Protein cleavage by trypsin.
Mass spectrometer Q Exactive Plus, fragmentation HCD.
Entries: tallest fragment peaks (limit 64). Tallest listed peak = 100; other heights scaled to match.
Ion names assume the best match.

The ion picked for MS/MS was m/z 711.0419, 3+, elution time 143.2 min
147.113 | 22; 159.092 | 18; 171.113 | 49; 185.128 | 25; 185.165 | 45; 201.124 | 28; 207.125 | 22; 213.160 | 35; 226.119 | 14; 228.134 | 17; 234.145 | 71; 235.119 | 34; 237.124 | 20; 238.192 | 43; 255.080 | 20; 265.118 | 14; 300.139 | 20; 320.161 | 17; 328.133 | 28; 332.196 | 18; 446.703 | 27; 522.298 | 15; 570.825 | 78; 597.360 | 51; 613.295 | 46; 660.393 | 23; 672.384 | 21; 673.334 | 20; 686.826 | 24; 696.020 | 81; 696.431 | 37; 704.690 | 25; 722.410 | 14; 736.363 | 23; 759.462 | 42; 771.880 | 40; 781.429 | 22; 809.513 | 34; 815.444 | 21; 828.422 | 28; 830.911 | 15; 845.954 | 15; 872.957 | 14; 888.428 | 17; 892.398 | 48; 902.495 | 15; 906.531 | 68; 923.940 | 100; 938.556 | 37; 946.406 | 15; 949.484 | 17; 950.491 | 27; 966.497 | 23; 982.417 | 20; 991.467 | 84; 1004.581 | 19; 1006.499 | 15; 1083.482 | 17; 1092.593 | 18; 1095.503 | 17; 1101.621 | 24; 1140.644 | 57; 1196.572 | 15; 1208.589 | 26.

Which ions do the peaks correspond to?
991.467 b8+ | 570.825 y10++ | 234.145 y2+ | 906.531 y8+ | 1140.644 y10+ | 171.113 internal AV | 892.398 b7+ | 613.295 b10++ | 185.165 internal VI-CO | 759.462 y7+ | 771.880 b13++ | 213.160 internal VI | 235.119 internal PH | 328.133 b2+ | 828.422 b14++ | 446.703 b7++ | 185.128 internal AL | 686.826 b11++ | 736.363 b12++ | 660.393 y6+ | 781.429 y14++ | 147.113 y1+ | 207.125 internal PH-CO | 300.139 a2+ | 949.484 b16++ | 902.495 y16++ | 522.298 y9++ | 845.954 y15++

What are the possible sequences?
C[Nethylmaleimide]VIEHNAVPHFVALLQ[Deamidated]SK [confident]

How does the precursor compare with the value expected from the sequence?
The error is +5.0 ppm relative to the theoretical m/z of 711.0383.

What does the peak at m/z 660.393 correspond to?
The signal at m/z 660.393 is annotated y6+: the last 6 residues (ALLQSK), charge 1+.

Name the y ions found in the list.
y1, y2, y6, y7, y8, y9, y10, y14, y15 and y16.

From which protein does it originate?
Importin subunit alpha (Pen, P52295), residues 150 to 167.